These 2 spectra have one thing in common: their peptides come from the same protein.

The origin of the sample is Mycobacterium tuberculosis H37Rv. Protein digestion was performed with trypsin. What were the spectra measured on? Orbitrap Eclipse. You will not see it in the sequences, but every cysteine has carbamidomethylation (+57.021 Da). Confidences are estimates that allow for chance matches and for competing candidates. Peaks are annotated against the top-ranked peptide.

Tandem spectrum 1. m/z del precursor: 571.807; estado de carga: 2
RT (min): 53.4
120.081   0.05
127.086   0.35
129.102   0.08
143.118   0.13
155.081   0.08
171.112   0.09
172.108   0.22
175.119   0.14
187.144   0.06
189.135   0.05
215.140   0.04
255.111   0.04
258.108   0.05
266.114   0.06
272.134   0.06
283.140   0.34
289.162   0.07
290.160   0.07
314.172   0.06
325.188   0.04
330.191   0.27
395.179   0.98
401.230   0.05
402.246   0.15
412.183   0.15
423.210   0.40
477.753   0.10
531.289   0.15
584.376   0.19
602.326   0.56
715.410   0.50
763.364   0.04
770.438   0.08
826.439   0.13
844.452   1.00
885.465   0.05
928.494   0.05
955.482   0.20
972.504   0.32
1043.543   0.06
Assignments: y5 at 584.376, y7 at 770.438, y8 at 885.465, y9 at 972.504, y10 at 1043.543, b2 at 171.112, y1-18 at 129.102, y9-18(2+) at 477.753, b5-18 at 412.183, a2 at 143.118
Top candidate: VASDGEPLNLK [near certain]

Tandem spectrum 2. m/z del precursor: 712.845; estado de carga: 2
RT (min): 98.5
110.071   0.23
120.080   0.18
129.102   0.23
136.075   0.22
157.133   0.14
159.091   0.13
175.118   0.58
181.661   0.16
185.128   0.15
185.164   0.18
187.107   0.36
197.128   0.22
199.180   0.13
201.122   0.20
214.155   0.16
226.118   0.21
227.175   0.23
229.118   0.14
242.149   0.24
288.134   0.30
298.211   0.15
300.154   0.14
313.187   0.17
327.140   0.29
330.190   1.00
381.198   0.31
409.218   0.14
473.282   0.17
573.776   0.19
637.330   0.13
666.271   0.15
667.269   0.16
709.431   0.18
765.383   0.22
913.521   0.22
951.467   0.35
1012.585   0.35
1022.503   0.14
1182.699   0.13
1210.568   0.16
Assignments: y1 at 175.118, y3 at 409.218, y5 at 637.330, y6 at 765.383, y7 at 951.467, y8 at 1022.503, y10 at 1210.568, a2 at 187.107, internal LDA at 300.154, immonium Y at 136.075, immonium W at 159.091
Top candidate: DVSTAWQLDAYR [near certain]

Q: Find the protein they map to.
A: Uncharacterized oxidoreductase Rv3410c (guaB3, P9WKI5).

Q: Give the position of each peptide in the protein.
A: DVSTAWQLDAYR (32-43), VASDGEPLNLK (173-183).

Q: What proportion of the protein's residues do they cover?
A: Coverage = 23/375 residues = 6%.